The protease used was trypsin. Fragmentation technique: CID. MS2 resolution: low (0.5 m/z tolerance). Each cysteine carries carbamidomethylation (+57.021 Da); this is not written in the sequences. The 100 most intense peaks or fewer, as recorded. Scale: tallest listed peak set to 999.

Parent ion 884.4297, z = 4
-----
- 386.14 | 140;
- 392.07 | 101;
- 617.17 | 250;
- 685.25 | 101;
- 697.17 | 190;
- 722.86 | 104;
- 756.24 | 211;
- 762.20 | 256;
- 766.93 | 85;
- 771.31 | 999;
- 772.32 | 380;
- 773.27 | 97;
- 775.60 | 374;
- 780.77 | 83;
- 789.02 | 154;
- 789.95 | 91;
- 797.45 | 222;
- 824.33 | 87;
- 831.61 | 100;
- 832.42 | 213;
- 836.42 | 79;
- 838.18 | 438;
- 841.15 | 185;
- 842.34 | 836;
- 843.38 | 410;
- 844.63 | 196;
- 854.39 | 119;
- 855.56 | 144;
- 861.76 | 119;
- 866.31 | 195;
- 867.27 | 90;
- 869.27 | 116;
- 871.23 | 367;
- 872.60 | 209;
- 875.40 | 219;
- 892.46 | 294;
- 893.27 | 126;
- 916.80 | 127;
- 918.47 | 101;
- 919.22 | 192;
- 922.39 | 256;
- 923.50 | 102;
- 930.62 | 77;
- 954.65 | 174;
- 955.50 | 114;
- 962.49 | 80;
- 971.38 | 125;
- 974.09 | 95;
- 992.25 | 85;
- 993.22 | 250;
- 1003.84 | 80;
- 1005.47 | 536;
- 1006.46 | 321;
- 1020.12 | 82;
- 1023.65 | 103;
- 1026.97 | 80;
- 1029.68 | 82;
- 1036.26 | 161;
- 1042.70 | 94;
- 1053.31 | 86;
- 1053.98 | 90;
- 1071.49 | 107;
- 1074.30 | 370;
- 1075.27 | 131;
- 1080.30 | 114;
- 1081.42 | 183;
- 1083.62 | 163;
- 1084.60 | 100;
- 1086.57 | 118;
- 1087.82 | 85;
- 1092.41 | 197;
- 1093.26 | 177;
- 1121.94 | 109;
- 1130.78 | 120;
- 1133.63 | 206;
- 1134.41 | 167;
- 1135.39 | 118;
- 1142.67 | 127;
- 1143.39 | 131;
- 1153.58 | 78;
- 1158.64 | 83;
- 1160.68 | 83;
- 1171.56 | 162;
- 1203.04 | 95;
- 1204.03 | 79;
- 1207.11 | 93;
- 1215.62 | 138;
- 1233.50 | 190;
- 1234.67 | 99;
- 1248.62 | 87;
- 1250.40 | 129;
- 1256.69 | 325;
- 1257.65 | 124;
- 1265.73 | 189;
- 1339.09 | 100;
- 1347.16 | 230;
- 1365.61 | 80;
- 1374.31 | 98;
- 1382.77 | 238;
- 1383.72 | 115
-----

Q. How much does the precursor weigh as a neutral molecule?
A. The m/z less the proton mass (1.00728), all multiplied by 4, is 3533.690 Da.

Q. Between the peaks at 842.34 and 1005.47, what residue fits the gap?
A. The match is tyrosine (Y): gap 163.13, residue mass 163.06.

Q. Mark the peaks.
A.
771.31 → y7
842.34 → y8
1005.47 → y9
1250.40 → y12
971.38 → y18(2+)
1071.49 → y20(2+)
392.07 → b3
962.49 → b8
1233.50 → b11
797.45 → b14(2+)
854.39 → b15(2+)
1092.41 → b19(2+)
1171.56 → b21(2+)
1265.73 → b23(2+)
1347.16 → b24(2+)
1382.77 → b25(2+)
1256.69 → b23-H2O(2+)
1365.61 → a12
772.32 → y7+i
843.38 → y8+i
1006.46 → y9+i
1234.67 → b11+i

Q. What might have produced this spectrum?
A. MFIIDKVDGDVCSLNEFSITGSTYAPEGEVLK (0.99)

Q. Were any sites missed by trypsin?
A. Missed cleavages: 1; C-terminal to K6.

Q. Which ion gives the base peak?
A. The peak at m/z 771.31 is y7: the last 7 residues (PEGEVLK), charge 1+.

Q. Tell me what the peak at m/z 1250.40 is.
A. What appears at m/z 1250.40 is y12, namely the last 12 residues (GSTYAPEGEVLK), charge 1+.